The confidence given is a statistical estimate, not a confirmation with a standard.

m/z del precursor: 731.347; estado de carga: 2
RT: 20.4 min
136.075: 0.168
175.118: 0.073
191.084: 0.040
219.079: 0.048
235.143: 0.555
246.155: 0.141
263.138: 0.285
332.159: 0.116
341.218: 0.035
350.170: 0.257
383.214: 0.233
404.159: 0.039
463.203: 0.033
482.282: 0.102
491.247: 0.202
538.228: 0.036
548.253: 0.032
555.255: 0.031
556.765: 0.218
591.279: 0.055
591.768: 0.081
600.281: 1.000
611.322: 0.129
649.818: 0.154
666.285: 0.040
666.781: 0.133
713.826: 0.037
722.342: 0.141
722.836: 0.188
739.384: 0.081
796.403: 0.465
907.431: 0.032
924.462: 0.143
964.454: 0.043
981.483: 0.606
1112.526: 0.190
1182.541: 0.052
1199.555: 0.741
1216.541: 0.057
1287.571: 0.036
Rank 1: YVSMGQGQEVHAR
Certainty: 99%
Chemical formula: C61H96N20O20S
Calculated monoisotopic mass: 1460.6830 Da
Share of listed intensity explained: 96%
Order not fixed by the main ion series: none
Annotation:
136.075 → Y immonium
175.118 → y1
191.084 → internal SM-CO
219.079 → internal SM
235.143 → a2
246.155 → y2
263.138 → b2
332.159 → b3-H2O
350.170 → b3
383.214 → y3
404.159 → internal SMGQ
463.203 → b4-H2O
482.282 → y4
491.247 → y9 2+
538.228 → b5
548.253 → y10-NH3 2+
556.765 → y10 2+
591.279 → y11-H2O 2+
591.768 → y11-NH3 2+
600.281 → y11 2+
611.322 → y5
649.818 → y12 2+
666.285 → b6
722.342 → precursor-H2O 2+
722.836 → precursor-NH3 2+
739.384 → y6
796.403 → y7
907.431 → y8-NH3
924.462 → y8
964.454 → y9-NH3
981.483 → y9
1112.526 → y10
1199.555 → y11
1216.541 → b11
1287.571 → b12

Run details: The experiment used HCD for fragmentation. Origin: chemical peptide synthesis.